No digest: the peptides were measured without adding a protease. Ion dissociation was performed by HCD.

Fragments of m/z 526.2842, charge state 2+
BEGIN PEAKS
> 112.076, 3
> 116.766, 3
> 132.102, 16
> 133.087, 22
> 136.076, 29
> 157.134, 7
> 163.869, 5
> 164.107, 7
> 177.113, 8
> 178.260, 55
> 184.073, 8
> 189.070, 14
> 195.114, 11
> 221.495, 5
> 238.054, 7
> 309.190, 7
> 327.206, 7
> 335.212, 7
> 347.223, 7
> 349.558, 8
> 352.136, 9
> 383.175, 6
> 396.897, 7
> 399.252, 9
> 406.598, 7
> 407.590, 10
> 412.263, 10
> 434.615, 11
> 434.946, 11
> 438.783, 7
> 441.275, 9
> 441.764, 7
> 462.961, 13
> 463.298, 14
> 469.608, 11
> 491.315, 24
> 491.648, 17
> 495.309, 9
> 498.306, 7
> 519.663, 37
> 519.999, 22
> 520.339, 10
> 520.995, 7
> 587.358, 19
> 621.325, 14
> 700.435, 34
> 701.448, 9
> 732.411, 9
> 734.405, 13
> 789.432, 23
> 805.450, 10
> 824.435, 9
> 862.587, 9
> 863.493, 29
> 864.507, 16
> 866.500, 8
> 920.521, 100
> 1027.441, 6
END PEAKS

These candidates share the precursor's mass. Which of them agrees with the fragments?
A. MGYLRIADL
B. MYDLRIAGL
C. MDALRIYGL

(A)
Matched fragment ions of the b and y series: 10 for A, 2 for B and 2 for C.

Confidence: confident
Assignments: y1+ 132.102 | y5+ 587.358 | y6+ 700.435 | y7+ 863.493 | y8+ 920.521 | b2+ 189.070 | b3+ 352.136 | b5+ 621.325 | b6+ 734.405 | b7+ 805.450 | Imm-Y 136.076